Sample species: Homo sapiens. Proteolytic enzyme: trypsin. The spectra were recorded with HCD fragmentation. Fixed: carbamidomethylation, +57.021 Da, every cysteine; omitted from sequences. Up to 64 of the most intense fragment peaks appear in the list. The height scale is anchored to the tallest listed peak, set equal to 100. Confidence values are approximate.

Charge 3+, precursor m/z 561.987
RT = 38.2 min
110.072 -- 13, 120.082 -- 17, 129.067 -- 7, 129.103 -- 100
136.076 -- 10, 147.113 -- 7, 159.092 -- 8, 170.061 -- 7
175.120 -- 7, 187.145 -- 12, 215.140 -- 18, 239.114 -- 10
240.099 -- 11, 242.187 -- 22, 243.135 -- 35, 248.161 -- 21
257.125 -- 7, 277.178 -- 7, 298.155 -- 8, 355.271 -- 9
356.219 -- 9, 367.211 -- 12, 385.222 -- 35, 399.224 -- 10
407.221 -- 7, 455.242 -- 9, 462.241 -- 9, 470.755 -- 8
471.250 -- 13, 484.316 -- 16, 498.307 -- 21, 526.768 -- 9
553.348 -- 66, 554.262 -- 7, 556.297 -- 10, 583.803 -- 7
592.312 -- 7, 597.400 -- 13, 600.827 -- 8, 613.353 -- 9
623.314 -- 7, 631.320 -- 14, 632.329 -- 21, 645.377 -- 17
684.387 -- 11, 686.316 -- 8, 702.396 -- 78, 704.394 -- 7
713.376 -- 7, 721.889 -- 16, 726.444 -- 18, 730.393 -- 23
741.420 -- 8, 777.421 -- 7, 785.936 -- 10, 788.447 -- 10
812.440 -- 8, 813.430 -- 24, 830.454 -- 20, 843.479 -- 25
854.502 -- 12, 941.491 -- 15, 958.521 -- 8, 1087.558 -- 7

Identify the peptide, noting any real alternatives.
LKLELEQQGFIHTK (very strong, 99%)

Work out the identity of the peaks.
mz,ion
110.072,imm H
120.082,imm F
129.103,y1-H2O
147.113,y1
215.140,int. LE-CO
239.114,int. HT
242.187,b2
243.135,int. LE
248.161,y2
257.125,int. QQ
355.271,b3
356.219,int. LEL
367.211,y3-H2O
385.222,y3
407.221,y7-NH3^2
455.242,int. GFIH
470.755,y8-H2O^2
471.250,y8-NH3^2
484.316,b4
498.307,y4
592.312,y10-NH3^2
597.400,b5
600.827,y10^2
645.377,y5
684.387,y6-H2O
702.396,y6
713.376,y12-NH3^2
721.889,y12^2
726.444,b6
777.421,y13-NH3^2
785.936,y13^2
812.440,y7-H2O
813.430,y7-NH3
830.454,y7
854.502,b7
941.491,y8-NH3
958.521,y8
1087.558,y9

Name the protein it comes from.
Tetraspanin-17 (TSPAN17, Q96FV3), residues 208 to 221.

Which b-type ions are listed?
b2, b3, b4, b5, b6 and b7.

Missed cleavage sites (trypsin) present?
1 missed, following K2.

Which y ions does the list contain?
y1, y2, y3, y4, y5, y6, y7, y8, y9, y10, y12 and y13.